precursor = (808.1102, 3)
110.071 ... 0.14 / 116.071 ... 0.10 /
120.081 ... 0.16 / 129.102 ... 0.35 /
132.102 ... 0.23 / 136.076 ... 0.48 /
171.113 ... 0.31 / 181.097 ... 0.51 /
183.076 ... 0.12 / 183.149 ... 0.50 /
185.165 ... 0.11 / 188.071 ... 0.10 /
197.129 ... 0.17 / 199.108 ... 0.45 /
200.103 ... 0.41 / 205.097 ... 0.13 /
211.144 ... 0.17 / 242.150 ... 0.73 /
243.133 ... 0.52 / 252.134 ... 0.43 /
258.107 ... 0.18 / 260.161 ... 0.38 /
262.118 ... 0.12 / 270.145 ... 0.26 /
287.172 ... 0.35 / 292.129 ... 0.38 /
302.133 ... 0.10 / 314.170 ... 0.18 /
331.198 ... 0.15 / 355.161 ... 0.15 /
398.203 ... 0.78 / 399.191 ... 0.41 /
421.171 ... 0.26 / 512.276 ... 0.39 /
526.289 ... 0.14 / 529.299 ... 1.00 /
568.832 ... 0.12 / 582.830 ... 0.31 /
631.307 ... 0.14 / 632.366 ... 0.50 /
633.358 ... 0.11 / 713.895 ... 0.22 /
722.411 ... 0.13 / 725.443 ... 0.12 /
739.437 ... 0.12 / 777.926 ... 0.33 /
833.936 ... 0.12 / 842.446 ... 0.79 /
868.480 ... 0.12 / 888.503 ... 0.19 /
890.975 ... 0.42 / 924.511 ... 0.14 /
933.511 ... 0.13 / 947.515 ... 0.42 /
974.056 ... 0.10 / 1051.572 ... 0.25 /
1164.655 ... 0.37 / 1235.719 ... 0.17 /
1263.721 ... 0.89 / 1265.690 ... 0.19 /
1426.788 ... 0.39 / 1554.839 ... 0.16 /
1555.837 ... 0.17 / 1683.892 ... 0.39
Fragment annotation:
* 132.102 = y1 +L
* 260.161 = y2 +Q
* 331.198 = y3 +A
* 529.299 = y5 +PT
* 739.437 = y7 +PI
* 868.480 = y8 +E
* 725.443 = b6
* 888.503 = b7 +Y
* 1051.572 = b8 +Y
* 526.289 = b8 2+
* 1164.655 = b9 +L
* 582.830 = b9 2+
* 1263.721 = b10 +V
* 632.366 = b10 2+
* 1426.788 = b11 +Y
* 713.895 = b11 2+
* 1554.839 = b12 +Q
* 777.926 = b12 2+
* 1683.892 = b13 +E
* 842.446 = b13 2+
* 890.975 = b14 2+ +P
* 947.515 = b15 2+ +I
* 242.150 = y2-H2O
* 243.133 = y2-NH3
* 314.170 = y3-NH3
* 512.276 = y5-NH3
* 722.411 = y7-NH3
* 833.936 = b13-NH3 2+
* 1235.719 = a10
* 171.113 = PT-CO internal
* 181.097 = PT-H2O internal
* 183.149 = PI-CO internal
* 199.108 = PT internal
* 200.103 = AQ internal
* 211.144 = PI internal
* 252.134 = PTA-H2O internal
* 258.107 = QE internal
* 270.145 = PTA internal
* 292.129 = QY internal
* 355.161 = QEP internal
* 398.203 = PTAQ internal
* 421.171 = YQE internal
* 136.076 = immonium Y
* 1555.837 = b12 13C
Leading candidate: RKLAQQYYLVYQEPIPTAQL
P(correct): 0.99
PTMs: none
Calculated mass: 2421.3056 Da
Mass error: +1.3 ppm
Backbone bonds with an ion: 13 of 19
Species: Homo sapiens

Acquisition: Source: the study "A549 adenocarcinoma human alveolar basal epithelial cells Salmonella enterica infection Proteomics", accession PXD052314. Species in the dataset: Escherichia coli and Homo sapiens. Sample conditions: strain: A549; material: cells. Protease: none. Spectra were acquired by HCD fragmentation; the instrument was Orbitrap Exploris 480.